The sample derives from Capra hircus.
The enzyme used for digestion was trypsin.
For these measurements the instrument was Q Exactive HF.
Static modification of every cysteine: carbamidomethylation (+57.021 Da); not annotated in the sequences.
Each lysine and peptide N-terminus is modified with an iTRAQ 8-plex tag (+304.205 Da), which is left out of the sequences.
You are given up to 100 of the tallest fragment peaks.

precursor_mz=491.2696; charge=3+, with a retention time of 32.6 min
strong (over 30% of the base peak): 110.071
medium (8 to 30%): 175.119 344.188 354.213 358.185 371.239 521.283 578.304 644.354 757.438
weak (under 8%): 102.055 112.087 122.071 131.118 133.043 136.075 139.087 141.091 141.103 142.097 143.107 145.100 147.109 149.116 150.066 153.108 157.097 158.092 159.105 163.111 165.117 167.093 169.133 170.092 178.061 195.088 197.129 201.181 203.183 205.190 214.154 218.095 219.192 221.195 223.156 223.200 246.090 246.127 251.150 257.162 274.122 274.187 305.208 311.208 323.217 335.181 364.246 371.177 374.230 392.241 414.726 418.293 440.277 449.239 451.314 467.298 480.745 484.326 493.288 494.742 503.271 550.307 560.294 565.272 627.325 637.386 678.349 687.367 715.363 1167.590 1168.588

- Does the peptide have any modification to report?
  None.

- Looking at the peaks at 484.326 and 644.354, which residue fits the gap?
  The two peaks differ by 160.028; this matches cysteine (C) with carbamidomethylation, residue mass 160.031.

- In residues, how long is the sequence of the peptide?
  10 residues.

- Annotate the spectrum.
    175.119 y1 +R
  274.187 y2 +V
  371.239 y3 +P
  484.326 y4 +L
  644.354 y5 +C
  757.438 y6 +L
  392.241 b1 +S
  521.283 b2 +E
  578.304 b3 +G
  715.363 b4 +H
  358.185 b4++
  414.726 b5++ +L
  494.742 b6++ +C
  158.092 y1-NH3
  257.162 y2-NH3
  354.213 y3-NH3
  467.298 y4-NH3
  627.325 y5-NH3
  503.271 b2-H2O
  560.294 b3-H2O
  364.246 a1
  493.288 a2
  550.307 a3
  687.367 a4
  167.093 internal GH-CO
  169.133 internal PV-CO
  195.088 internal GH
  197.129 internal PV
  223.156 internal HL-CO
  246.127 internal LC-CO
  251.150 internal HL
  274.122 internal LC
  102.055 Imm-E
  110.071 Imm-H
  112.087 Imm-R-NH3
  133.043 Imm-C(cam)
  305.208 whole tag

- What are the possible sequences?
  #1 SEGHLCLPVR (prob. 99%)

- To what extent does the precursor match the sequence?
  The mass error is -3.4 ppm, as the calculated m/z is 491.2713.

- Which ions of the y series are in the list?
  y1, y2, y3, y4, y5 and y6.

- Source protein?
  NAD kinase 2, mitochondrial (NADK2, A0A452EC30), residues 188 to 197 (other genes whose proteins hold it: 2).

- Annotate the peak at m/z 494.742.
  m/z 494.742 is identified as b6++, representing the first 6 residues (SEGHLC), charge 2+.